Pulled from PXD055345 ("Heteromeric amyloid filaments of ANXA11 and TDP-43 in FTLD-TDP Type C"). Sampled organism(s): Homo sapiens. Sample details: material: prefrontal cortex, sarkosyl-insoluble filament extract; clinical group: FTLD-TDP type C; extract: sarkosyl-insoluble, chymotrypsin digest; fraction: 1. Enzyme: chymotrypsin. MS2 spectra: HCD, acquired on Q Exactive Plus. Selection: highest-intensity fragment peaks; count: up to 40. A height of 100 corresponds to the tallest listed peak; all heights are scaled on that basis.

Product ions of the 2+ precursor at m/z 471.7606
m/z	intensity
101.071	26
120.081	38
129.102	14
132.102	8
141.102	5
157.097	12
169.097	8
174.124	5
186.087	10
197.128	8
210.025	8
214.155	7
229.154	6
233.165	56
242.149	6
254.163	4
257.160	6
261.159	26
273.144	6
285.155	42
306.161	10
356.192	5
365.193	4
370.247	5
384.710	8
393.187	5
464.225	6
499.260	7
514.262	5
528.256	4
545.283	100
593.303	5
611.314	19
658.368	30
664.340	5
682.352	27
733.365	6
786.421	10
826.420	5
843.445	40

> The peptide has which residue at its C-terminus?
Tryptophan, symbol W.

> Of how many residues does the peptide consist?
8 residues in total.

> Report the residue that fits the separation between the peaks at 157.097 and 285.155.
Between the peaks lies a gap of 128.058, matching glutamine (Q), for which the residue mass is 128.059.

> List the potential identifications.
VGQIPRSW (99%)

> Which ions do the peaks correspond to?
101.071 Imm-Q, 129.102 a2, 157.097 b2, 186.087 int GQ, 214.155 int QI-CO, 242.149 int QI, 254.163 int PR, 257.160 a3, 273.144 y4++, 285.155 b3, 384.710 y6-H2O++, 528.256 y4-NH3, 545.283 y4, 658.368 y5, 786.421 y6, 826.420 y7-NH3, 843.445 y7

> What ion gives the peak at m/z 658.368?
The ion y5 accounts for m/z 658.368: the last 5 residues (IPRSW), charge 1+.

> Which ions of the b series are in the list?
b2 and b3.

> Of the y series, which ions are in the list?
y4, y5, y6 and y7.